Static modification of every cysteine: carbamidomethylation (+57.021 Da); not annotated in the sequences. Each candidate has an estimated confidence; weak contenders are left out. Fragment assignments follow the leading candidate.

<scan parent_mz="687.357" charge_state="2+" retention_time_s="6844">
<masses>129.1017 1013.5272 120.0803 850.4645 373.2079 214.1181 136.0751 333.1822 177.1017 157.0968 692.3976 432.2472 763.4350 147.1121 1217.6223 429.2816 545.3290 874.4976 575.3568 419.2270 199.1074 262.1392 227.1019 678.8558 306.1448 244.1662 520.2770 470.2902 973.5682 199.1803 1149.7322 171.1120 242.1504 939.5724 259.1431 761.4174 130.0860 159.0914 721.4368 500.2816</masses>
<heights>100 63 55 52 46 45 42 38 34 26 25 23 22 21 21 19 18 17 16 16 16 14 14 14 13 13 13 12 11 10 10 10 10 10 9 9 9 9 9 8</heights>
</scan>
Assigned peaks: {"imm. F": 120.0803, "a2": 129.1017, "y1-NH3": 130.0860, "imm. Y": 136.0751, "y1": 147.1121, "b2": 157.0968, "VA internal": 171.1120, "b3": 214.1181, "y2": 262.1392, "SAF internal": 306.1448, "SAFL internal": 419.2270, "y4": 432.2472, "y5": 545.3290, "y6": 692.3976, "y7": 763.4350, "y8": 850.4645, "y9": 1013.5272, "y11": 1217.6223}
Top hit: GVGFYSAFLVADK 0.99
PTMs: none; Chemical formula: C66H96N14O18; Calculated mass: 1372.7027 Da; Intensity explained: 62%; Cleavages seen: 10 of 12; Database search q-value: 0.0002; Organism: Homo sapiens; Observed mass: 1372.699 Da; Termini: one end was not made by the enzyme; Order not fixed by the main ion series: G1-V2, V10-A11

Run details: This one is from Homo sapiens. The sample: material: retinal pigment epithelium, organelle-enriched fraction; clinical group: early AMD (Minnesota Grading System stage 2). The proteins underwent trypsin digestion. MS used: Orbitrap Fusion Lumos.